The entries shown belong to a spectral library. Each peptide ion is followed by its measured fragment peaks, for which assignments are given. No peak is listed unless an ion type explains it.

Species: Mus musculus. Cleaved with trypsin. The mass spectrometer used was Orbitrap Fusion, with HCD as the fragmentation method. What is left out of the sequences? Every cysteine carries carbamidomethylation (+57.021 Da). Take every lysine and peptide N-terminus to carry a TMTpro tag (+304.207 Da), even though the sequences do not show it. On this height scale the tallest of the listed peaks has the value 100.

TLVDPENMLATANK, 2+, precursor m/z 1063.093
(305.216,29.11) whole tag
(406.263,30.21) b1
(451.322,68.44) y1
(519.347,37.71) b2
(590.423,20.10) a3
(618.416,29.48) b3
(636.404,29.17) y3
(733.442,100.00) b4
(737.452,29.08) y4
(808.486,26.74) y5
(1392.761,36.28) y10
ID confidence: firm